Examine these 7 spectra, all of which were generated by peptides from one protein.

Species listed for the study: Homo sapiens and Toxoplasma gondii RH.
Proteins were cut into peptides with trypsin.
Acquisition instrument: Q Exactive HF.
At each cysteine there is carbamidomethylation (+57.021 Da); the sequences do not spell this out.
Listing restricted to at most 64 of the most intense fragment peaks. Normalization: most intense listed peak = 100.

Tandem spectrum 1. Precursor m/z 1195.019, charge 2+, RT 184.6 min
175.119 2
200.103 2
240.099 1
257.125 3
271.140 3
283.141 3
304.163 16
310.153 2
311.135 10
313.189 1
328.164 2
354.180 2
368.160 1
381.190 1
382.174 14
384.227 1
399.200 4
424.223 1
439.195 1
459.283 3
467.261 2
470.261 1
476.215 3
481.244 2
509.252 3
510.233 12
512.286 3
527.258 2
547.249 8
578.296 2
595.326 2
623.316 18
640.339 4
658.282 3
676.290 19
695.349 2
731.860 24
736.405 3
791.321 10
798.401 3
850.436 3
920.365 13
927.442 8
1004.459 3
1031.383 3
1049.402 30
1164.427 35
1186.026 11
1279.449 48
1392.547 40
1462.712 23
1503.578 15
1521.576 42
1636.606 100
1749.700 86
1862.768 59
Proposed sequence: QGAAAQLLDELDDEEDEAGDER (prob. 99%)
Marked peaks:
175.119	y1
200.103	internal-AQ
240.099	b3-NH3
257.125	b3
271.140	internal-AAQ
304.163	y2
310.153	b4-H2O
311.135	b4-NH3
313.189	internal-AQL
328.164	b4
381.190	b5-H2O
382.174	b5-NH3
384.227	internal-AAQL
399.200	b5
470.261	internal-QLLD
476.215	y4
509.252	b6-H2O
510.233	b6-NH3
527.258	b6
547.249	y5
623.316	b7-NH3
640.339	b7
658.282	y6-H2O
676.290	y6
736.405	b8-NH3
791.321	y7
850.436	b9-H2O
920.365	y8
1031.383	y9-H2O
1049.402	y9
1164.427	y10
1186.026	parent-H2O++
1279.449	y11
1392.547	y12
1503.578	y13-H2O
1521.576	y13
1636.606	y14
1749.700	y15
1862.768	y16

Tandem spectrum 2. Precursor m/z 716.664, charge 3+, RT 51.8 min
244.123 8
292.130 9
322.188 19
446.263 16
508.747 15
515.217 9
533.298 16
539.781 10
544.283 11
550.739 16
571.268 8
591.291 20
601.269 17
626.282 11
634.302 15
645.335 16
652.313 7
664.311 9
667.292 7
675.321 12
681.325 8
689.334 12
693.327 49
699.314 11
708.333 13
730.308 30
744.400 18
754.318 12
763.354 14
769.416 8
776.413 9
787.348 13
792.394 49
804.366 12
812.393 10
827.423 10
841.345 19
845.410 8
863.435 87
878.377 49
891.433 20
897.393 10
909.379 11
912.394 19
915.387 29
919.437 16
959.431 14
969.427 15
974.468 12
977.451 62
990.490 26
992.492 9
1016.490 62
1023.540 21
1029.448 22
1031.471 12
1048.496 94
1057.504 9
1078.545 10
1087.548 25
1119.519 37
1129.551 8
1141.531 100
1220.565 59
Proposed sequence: MPTGDVEGQNAGQAVCSPTTK (prob. 99%)
Marked peaks:
446.263	y4
533.298	y5
601.269	b6
675.321	y6-H2O
681.325	y13++
693.327	y6
730.308	b7
792.394	y7
845.410	y8-H2O
863.435	y8
897.393	b9-H2O
915.387	b9
974.468	y9-NH3
1029.448	b10
1031.471	y10-NH3
1048.496	y10
Probably co-isolated: LVTAAVDETEQEK, charge 2, m/z 716.86; its peaks: y6 763.354, y7 878.377, y8 977.451, y10 1119.519, y11 1220.565

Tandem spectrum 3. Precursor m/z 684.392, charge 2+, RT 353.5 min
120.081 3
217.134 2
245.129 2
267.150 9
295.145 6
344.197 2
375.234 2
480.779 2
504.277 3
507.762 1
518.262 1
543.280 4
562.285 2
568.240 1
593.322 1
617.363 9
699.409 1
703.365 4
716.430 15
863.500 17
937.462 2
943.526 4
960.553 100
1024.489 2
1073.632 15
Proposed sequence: FFLPFVLESLR (prob. 99%)
Marked peaks:
120.081	imm F
217.134	internal-PF-CO
245.129	internal-PF
267.150	a2
295.145	b2
344.197	internal-PFV
375.234	y3
480.779	y8++
504.277	y4
617.363	y5
699.409	y6-NH3
716.430	y6
863.500	y7
943.526	y8-NH3
960.553	y8
1073.632	y9

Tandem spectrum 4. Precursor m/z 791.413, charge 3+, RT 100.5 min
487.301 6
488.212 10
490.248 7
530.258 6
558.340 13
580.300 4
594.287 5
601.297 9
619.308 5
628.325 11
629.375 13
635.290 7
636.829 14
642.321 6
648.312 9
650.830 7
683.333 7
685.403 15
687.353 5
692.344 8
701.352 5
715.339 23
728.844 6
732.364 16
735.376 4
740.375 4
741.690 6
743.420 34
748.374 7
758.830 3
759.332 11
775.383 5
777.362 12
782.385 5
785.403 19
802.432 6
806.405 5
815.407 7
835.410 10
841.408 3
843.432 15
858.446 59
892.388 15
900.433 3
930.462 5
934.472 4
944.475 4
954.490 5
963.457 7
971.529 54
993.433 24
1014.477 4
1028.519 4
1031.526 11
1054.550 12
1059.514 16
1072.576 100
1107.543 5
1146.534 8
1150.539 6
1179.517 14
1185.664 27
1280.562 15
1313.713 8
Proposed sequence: SREDLNKSEQLTLDNAAAAVAR (prob. 99%)
Marked peaks:
487.301	y5
488.212	b4
530.258	b9++
558.340	y6
594.287	b10++
601.297	b5
629.375	y7
642.321	b11-NH3++
650.830	b11++
692.344	b12-H2O++
701.352	b12++
715.339	b6
743.420	y8
785.403	parent-H2O+++
806.405	b14-H2O++
815.407	b14++
841.408	y9-NH3
843.432	b7
858.446	y9
930.462	b8
934.472	b17-H2O++
971.529	y10
1059.514	b9
1072.576	y11
1185.664	y12
1313.713	y13

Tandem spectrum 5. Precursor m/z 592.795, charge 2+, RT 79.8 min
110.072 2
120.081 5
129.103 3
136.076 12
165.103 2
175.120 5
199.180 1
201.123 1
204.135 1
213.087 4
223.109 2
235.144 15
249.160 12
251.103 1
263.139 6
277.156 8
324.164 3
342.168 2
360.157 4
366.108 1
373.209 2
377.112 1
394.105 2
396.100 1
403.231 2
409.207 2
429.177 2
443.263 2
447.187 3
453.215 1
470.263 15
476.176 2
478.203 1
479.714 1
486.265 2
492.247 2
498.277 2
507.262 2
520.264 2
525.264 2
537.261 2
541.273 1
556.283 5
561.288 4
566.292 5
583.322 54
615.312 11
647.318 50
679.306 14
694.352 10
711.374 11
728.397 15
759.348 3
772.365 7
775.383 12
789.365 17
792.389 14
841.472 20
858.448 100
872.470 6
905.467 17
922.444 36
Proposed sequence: YVFQPM[Oxidation]LDR (prob. 98%)
Marked peaks:
120.081	imm F
136.076	imm Y
175.120	y1
235.144	a2
263.139	b2
324.164	y5++
403.231	y3
453.215	y7-NH3++
520.264	b4-H2O
583.322	y5-CH4SO
647.318	y5
775.383	y6
858.448	y7-CH4SO
922.444	y7

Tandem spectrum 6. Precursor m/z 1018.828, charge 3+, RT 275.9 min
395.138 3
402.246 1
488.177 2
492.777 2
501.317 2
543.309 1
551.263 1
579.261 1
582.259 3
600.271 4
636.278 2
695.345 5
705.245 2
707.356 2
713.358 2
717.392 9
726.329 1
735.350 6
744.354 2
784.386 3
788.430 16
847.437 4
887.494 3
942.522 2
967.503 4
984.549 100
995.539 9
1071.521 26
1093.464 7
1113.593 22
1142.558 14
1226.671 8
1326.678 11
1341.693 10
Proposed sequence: ACYALGVLFENM[Oxidation]EAQDLEPVASEVVQR (prob. 99%)
Marked peaks:
395.138	b3
402.246	y3
492.777	y9++
501.317	y4
551.263	a5
579.261	b5
636.278	b6
707.356	a7
717.392	y6
735.350	b7
788.430	y7
887.494	y8
984.549	y9
1113.593	y10
1226.671	y11
1341.693	y12

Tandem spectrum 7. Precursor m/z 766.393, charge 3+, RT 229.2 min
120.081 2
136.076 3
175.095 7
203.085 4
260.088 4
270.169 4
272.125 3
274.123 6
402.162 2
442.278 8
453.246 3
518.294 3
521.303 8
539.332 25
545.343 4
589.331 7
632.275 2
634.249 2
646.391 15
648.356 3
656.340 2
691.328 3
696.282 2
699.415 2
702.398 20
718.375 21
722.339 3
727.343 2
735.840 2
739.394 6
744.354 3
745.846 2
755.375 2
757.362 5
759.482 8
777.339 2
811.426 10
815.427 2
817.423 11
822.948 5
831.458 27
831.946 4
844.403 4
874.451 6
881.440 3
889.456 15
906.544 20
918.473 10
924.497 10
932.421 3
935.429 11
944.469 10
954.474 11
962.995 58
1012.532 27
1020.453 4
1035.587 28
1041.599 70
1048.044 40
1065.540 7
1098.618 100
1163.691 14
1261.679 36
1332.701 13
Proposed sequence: AMAVFDENQQKEFITSLVAR (prob. 99%)
Marked peaks:
120.081	imm F
203.085	b2
274.123	b3
518.294	y9++
545.343	y5
646.391	y6
759.482	y7
822.948	y14-H2O++
831.946	y14++
889.456	y15++
906.544	y8
954.474	y16-NH3++
962.995	y16++
1012.532	y17++
1035.587	y9
1048.044	y18++
1163.691	y10
Probably co-isolated: EAAYGPLLEALETR, charge 2, m/z 766.90; its peaks: b3 272.125, y5 589.331, y6 718.375, b8 815.427, y7 831.458, b9 944.469, y9 1041.599, y10 1098.618, y11 1261.679

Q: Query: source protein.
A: HEAT repeat-containing protein (BN1205_024070, B9PGR6, Toxoplasma gondii).

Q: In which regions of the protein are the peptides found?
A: AMAVFDENQQKEFITSLVAR (84-103), YVFQPMLDR (370-378), FFLPFVLESLR (415-425), ACYALGVLFENMEAQDLEPVASEVVQR (476-502), MPTGDVEGQNAGQAVCSPTTK (561-581), QGAAAQLLDELDDEEDEAGDER (681-702), SREDLNKSEQLTLDNAAAAVAR (1025-1046).

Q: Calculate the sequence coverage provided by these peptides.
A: 132 of 1169 amino acid residues (11%).